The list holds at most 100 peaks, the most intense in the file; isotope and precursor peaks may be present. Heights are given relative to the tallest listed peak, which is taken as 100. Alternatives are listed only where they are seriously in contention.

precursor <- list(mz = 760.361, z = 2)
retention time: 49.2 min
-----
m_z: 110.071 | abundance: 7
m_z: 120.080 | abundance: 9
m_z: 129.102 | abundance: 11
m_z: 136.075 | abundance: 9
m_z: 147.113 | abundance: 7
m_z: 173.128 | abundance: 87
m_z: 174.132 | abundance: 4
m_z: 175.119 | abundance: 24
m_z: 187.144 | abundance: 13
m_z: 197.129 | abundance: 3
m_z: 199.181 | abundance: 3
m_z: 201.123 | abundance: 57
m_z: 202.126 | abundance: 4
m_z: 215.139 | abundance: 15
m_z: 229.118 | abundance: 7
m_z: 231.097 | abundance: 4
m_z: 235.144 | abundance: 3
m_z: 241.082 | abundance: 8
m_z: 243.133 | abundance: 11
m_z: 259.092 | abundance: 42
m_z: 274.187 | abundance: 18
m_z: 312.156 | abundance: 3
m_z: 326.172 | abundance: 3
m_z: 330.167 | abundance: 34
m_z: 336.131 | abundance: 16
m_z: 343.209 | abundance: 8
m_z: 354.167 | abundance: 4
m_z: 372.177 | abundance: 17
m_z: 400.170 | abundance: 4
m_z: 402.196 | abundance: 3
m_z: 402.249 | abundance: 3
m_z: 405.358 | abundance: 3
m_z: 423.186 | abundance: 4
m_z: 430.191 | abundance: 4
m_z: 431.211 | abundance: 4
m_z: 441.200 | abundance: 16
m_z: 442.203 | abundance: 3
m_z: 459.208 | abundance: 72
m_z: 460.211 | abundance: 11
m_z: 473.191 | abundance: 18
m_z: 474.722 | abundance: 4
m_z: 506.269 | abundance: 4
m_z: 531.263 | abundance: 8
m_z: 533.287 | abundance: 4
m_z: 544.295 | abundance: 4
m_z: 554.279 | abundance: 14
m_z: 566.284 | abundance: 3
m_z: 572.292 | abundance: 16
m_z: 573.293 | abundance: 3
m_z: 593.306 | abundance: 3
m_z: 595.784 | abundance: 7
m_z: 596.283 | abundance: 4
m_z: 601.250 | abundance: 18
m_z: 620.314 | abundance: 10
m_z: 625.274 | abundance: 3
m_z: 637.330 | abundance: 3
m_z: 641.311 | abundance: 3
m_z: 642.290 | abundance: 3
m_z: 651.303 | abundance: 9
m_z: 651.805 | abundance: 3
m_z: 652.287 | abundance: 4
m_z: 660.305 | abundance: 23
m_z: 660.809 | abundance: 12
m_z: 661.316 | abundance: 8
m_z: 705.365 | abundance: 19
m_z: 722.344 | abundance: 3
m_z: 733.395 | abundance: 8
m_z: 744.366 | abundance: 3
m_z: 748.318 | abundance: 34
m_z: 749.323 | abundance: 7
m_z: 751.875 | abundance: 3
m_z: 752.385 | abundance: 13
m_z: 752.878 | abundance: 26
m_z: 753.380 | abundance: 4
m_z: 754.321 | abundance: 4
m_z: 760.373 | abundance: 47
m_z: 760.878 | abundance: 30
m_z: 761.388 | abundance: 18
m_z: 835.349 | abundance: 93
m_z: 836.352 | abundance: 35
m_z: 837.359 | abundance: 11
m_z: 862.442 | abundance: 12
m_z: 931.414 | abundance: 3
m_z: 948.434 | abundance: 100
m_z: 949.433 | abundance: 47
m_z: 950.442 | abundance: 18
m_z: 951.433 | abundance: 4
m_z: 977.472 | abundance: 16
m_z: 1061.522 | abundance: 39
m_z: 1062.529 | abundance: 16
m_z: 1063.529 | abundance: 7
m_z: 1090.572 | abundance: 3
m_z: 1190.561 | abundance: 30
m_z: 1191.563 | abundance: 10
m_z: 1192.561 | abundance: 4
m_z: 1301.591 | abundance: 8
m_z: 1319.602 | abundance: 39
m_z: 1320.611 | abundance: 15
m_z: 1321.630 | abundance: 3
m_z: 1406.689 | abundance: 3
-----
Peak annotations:
110.071	imm H
120.080	imm F
173.128	a_2
174.132	a_2 13C
175.119	y_1
201.123	b_2
202.126	b_2 13C
215.139	internal-IE-CO
231.097	internal-EE-CO
241.082	internal-EE-H2O
243.133	internal-IE
259.092	internal-EE
312.156	b_3-H2O
330.167	b_3
354.167	internal-IEE-H2O
372.177	internal-IEE
431.211	a_4
441.200	b_4-H2O
442.203	b_4-H2O 13C
459.208	b_4
460.211	b_4 13C
474.722	y_7++
531.263	y_8++
544.295	a_5
554.279	b_5-H2O
572.292	b_5
573.293	b_5 13C
595.784	y_9++
596.283	y_9++ 13C
601.250	y_4
651.303	y_10-H2O++
651.805	y_10-H2O++ 13C
660.305	y_10++
660.809	y_10++ 13C
661.316	y_10++ 13C2
748.318	y_5
749.323	y_5 13C
835.349	y_6
836.352	y_6 13C
837.359	y_6 13C2
931.414	y_7-NH3
948.434	y_7
949.433	y_7 13C
950.442	y_7 13C2
1061.522	y_8
1062.529	y_8 13C
1063.529	y_8 13C2
1190.561	y_9
1191.563	y_9 13C
1192.561	y_9 13C2
1301.591	y_10-H2O
1319.602	y_10
1320.611	y_10 13C
Proposed peptide: SIEEILSFQ[Deamidated]HC[Carbamidomethyl]R
Match confidence: very high
Next best: none in contention
Elemental formula: C65H102N18O22S; Calculated monoisotopic mass: 1518.7137 Da; Explained intensity: 73%; Backbone bonds with an ion: 8 of 11; From protein: Volume-regulated anion channel subunit LRRC8E (LRRC8E, Q6NSJ5); Location: 619-630

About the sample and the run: Organism: Homo sapiens. Digestion of the proteins employed trypsin. Fragmentation was done with HCD.